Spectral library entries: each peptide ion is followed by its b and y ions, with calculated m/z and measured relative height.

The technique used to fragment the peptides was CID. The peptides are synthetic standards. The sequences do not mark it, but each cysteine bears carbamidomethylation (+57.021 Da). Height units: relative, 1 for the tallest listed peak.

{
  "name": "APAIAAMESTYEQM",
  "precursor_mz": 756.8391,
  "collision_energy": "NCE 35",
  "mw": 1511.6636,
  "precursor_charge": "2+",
  "mz_values": [240.134, 278.117, 353.218, 407.159, 424.255, 495.293, 570.223, 626.333, 671.271, 842.408, 887.345, 943.455, 1018.386, 1089.423, 1106.519, 1160.460, 1235.561, 1363.620],
  "intensity_values": [0.13, 0.17, 0.22, 0.17, 0.26, 0.48, 0.30, 1.00, 0.30, 0.22, 0.48, 0.35, 0.30, 0.30, 0.70, 0.35, 0.74, 0.22],
  "ion": ["b3", "y2", "b4", "y3", "b5", "b6", "y4", "b7", "y5", "b9", "y7", "b10", "y8", "y9", "b11", "y10", "b12", "b13"]
}

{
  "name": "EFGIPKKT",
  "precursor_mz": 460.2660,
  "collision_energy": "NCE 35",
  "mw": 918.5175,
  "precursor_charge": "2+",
  "mz_values": [248.160, 277.118, 322.211, 334.140, 336.689, 376.255, 395.745, 400.737, 447.224, 473.308, 586.392, 643.414, 800.466],
  "intensity_values": [0.09, 0.06, 0.04, 0.08, 0.02, 0.02, 0.34, 0.83, 0.11, 1.00, 0.03, 0.32, 0.09],
  "ion": ["y2", "b2", "y6^2+", "b3", "b6^2+", "y3", "y7^2+", "b7^2+", "b4", "y4", "y5", "y6", "b7"]
}

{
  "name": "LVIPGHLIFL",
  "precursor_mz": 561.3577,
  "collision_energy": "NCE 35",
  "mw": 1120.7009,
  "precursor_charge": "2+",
  "mz_values": [213.160, 279.170, 326.244, 398.739, 422.276, 455.281, 480.318, 495.810, 505.338, 699.419, 730.461, 796.472, 843.545, 909.556, 990.614],
  "intensity_values": [0.34, 0.29, 0.24, 0.03, 0.02, 0.39, 0.01, 0.25, 0.01, 0.02, 0.02, 1.00, 0.42, 0.30, 0.09],
  "ion": ["b2", "y2", "b3", "y7^2+", "b8^2+", "y8^2+", "b5", "b9^2+", "y4", "y6", "b7", "y7", "b8", "y8", "b9"]
}

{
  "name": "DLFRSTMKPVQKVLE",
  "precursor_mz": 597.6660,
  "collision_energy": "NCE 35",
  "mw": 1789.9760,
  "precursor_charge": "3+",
  "mz_values": [229.118, 244.658, 261.145, 308.687, 310.164, 358.221, 360.213, 376.187, 406.747, 426.208, 470.795, 488.308, 490.255, 532.288, 536.315, 586.839, 588.316, 616.366, 619.320, 630.355, 652.345, 708.406, 715.435, 716.392, 720.367, 765.927, 781.940, 812.488, 822.469, 838.482, 851.408, 940.583, 979.503],
  "intensity_values": [0.06, 0.07, 0.19, 0.01, 0.02, 0.02, 0.02, 0.02, 0.76, 0.05, 0.13, 0.10, 0.08, 0.14, 0.07, 0.14, 0.66, 0.18, 0.03, 0.04, 0.09, 0.23, 0.17, 0.46, 0.13, 0.86, 0.25, 0.87, 1.00, 0.04, 0.69, 0.04, 0.51],
  "ion": ["b2", "y4^2+", "y2", "y5^2+", "b5^2+", "y6^2+", "y3", "b3", "y7^2+", "b7^2+", "y8^2+", "y4", "b8^2+", "b4", "y9^2+", "y10^2+", "b10^2+", "y5", "b5", "y11^2+", "b11^2+", "y12^2+", "y6", "b12^2+", "b6", "b13^2+", "y13^2+", "y7", "b14^2+", "y14^2+", "b7", "y8", "b8"]
}

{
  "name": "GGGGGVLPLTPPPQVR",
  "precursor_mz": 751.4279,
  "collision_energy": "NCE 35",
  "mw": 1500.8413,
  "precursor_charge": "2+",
  "mz_values": [385.183, 498.267, 499.299, 502.798, 559.340, 595.320, 596.352, 637.385, 693.404, 694.406, 708.404, 722.917, 794.452, 809.452, 907.536, 1004.589, 1117.673, 1327.737],
  "intensity_values": [0.05, 0.23, 0.04, 0.01, 0.08, 0.01, 0.03, 0.11, 0.78, 0.19, 0.09, 0.06, 0.12, 0.53, 0.02, 1.00, 0.13, 0.02],
  "ion": ["b6", "b7", "y4", "y9^2+", "y10^2+", "b8", "y5", "y12^2+", "y6", "y14^2+", "b9", "y15^2+", "y7", "b10", "y8", "y9", "y10", "b15"]
}

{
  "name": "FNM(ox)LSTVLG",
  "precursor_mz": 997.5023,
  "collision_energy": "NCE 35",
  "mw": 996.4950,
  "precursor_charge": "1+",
  "mz_values": [409.154, 476.271, 522.238, 589.356, 609.270, 710.318, 736.391, 809.386, 922.470],
  "intensity_values": [0.04, 0.01, 0.09, 0.02, 0.06, 0.15, 0.03, 1.00, 0.91],
  "ion": ["b3", "y5", "b4", "y6", "b5", "b6", "y7", "b7", "b8"]
}

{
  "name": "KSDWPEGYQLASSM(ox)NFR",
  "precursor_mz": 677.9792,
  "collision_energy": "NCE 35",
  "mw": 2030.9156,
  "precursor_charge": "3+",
  "mz_values": [322.187, 331.161, 335.652, 379.169, 400.682, 414.687, 436.230, 471.229, 482.214, 517.241, 535.258, 546.243, 583.266, 602.785, 614.293, 616.790, 638.304, 645.301, 670.298, 709.822, 725.336, 743.336, 757.330, 758.348, 798.854, 800.357, 828.367, 851.388, 855.875, 908.902, 929.409, 941.451, 952.418, 963.421, 1069.510, 1091.479, 1204.563, 1275.600],
  "intensity_values": [0.06, 0.01, 0.01, 0.06, 0.02, 0.08, 0.12, 0.09, 0.09, 0.39, 0.06, 0.24, 0.18, 0.66, 0.06, 0.08, 1.00, 0.11, 0.29, 0.01, 0.06, 0.05, 0.87, 0.43, 0.23, 0.12, 0.45, 0.02, 0.16, 0.01, 0.29, 0.14, 0.04, 0.08, 0.01, 0.15, 0.07, 0.04],
  "ion": ["y2", "b3", "y5^2+", "y6^2+", "b7^2+", "y7^2+", "y3", "y8^2+", "b8^2+", "b4", "y9^2+", "b9^2+", "y4", "b10^2+", "b5", "y10^2+", "b11^2+", "y11^2+", "y5", "y12^2+", "b13^2+", "b6", "y6", "y13^2+", "b14^2+", "b7", "y7", "y14^2+", "b15^2+", "y15^2+", "b16^2+", "y8", "y16^2+", "b8", "y9", "b9", "b10", "b11"]
}

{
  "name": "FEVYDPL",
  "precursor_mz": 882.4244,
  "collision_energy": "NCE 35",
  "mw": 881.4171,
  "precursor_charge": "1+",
  "mz_values": [277.118, 344.182, 376.187, 507.245, 539.250, 606.313, 654.277, 751.330],
  "intensity_values": [0.10, 0.04, 0.15, 0.06, 0.05, 0.03, 1.00, 0.03],
  "ion": ["b2", "y3", "b3", "y4", "b4", "y5", "b5", "b6"]
}

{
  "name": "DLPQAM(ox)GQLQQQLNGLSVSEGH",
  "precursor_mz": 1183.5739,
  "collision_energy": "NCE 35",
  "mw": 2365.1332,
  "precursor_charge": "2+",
  "mz_values": [429.173, 528.241, 615.273, 672.302, 728.357, 785.379, 857.382, 899.422, 956.963, 970.466, 1012.506, 1069.518, 1098.525, 1126.060, 1140.564, 1226.583, 1268.623, 1354.642, 1396.682, 1467.726, 1509.766, 1581.769, 1638.790, 1694.846, 1751.875, 1841.881, 1937.975],
  "intensity_values": [0.07, 0.03, 0.14, 0.02, 0.02, 0.10, 0.02, 0.12, 0.03, 0.05, 0.08, 1.00, 0.05, 0.02, 0.06, 0.04, 0.04, 0.05, 0.05, 0.06, 0.06, 0.04, 0.01, 0.04, 0.06, 0.02, 0.03],
  "ion": ["y4", "y5", "y6", "b6", "y7", "y8", "b8", "y9", "y18^2+", "b9", "y10", "y20^2+", "b10", "y21^2+", "y11", "b11", "y12", "b12", "y13", "b13", "y14", "b14", "b15", "y16", "b16", "y17", "b18"]
}

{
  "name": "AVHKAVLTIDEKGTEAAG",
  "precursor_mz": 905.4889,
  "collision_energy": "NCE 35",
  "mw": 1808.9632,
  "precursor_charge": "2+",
  "mz_values": [308.172, 436.267, 439.199, 495.741, 505.225, 507.304, 546.264, 589.332, 602.806, 606.372, 633.320, 652.341, 681.891, 719.456, 732.414, 762.363, 796.936, 820.504, 832.454, 867.973, 869.970, 877.390, 933.588, 990.474, 1048.615, 1091.521, 1177.658, 1204.606, 1303.674, 1305.753, 1362.774, 1374.711, 1463.822, 1502.806],
  "intensity_values": [0.06, 0.05, 0.03, 0.01, 0.04, 0.11, 0.02, 0.05, 0.05, 0.17, 0.06, 0.02, 0.01, 0.21, 0.08, 0.23, 0.18, 0.33, 0.39, 1.00, 0.06, 0.24, 0.14, 0.08, 0.17, 0.23, 0.05, 0.28, 0.10, 0.10, 0.03, 0.22, 0.01, 0.03],
  "ion": ["b3", "b4", "y9^2+", "y10^2+", "y6", "b5", "y11^2+", "b11^2+", "y12^2+", "b6", "y7", "y13^2+", "b13^2+", "b7", "b14^2+", "y8", "b15^2+", "b8", "b16^2+", "b17^2+", "y17^2+", "y9", "b9", "y10", "b10", "y11", "b11", "y12", "y13", "b12", "b13", "y14", "b14", "y15"]
}

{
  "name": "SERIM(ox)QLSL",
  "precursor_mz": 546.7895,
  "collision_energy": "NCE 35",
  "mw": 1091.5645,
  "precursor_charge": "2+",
  "mz_values": [219.134, 332.218, 373.183, 381.184, 437.726, 460.277, 481.242, 486.267, 607.312, 633.302, 720.396, 761.361, 874.445, 876.497, 961.477],
  "intensity_values": [0.21, 0.03, 0.04, 0.03, 0.21, 0.06, 1.00, 0.04, 0.02, 0.10, 0.02, 0.09, 0.43, 0.03, 0.06],
  "ion": ["y2", "y3", "b3", "b6^2+", "b7^2+", "y4", "b8^2+", "b4", "y5", "b5", "y6", "b6", "b7", "y7", "b8"]
}

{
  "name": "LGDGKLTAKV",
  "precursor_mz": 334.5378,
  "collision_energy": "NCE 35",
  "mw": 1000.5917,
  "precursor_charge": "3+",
  "mz_values": [171.113, 236.132, 266.179, 286.140, 292.674, 317.218, 358.737, 416.250, 418.266, 442.764, 444.761, 471.256, 531.350],
  "intensity_values": [0.06, 0.01, 0.04, 0.04, 0.02, 0.05, 0.16, 0.39, 0.04, 0.02, 1.00, 0.02, 0.02],
  "ion": ["b2", "b5^2+", "y5^2+", "b3", "b6^2+", "y3", "y7^2+", "y8^2+", "y4", "b9^2+", "y9^2+", "b5", "y5"]
}

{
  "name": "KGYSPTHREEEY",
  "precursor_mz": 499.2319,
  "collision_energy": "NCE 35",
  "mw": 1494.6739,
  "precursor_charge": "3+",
  "mz_values": [182.081, 386.193, 431.688, 464.243, 482.212, 528.765, 530.738, 574.254, 593.286, 634.320, 655.786, 657.807, 684.297, 725.310, 862.369],
  "intensity_values": [0.11, 0.02, 0.08, 0.05, 0.04, 0.01, 0.07, 0.05, 0.07, 0.02, 0.06, 0.41, 1.00, 0.06, 0.04],
  "ion": ["y1", "b7^2+", "y6^2+", "b8^2+", "y7^2+", "b9^2+", "y8^2+", "y9^2+", "b10^2+", "b6", "y10^2+", "b11^2+", "y11^2+", "y5", "y6"]
}

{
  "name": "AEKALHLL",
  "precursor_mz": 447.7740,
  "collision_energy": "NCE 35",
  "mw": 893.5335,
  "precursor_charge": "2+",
  "mz_values": [132.102, 201.087, 245.186, 325.685, 329.182, 347.734, 382.245, 400.219, 412.255, 495.329, 513.303, 566.366, 650.362, 694.461, 763.446],
  "intensity_values": [0.03, 0.13, 0.18, 0.27, 0.03, 0.32, 1.00, 0.06, 0.08, 0.08, 0.12, 0.22, 0.44, 0.26, 0.15],
  "ion": ["y1", "b2", "y2", "b6^2+", "b3", "y6^2+", "y3", "b4", "y7^2+", "y4", "b5", "y5", "b6", "y6", "b7"]
}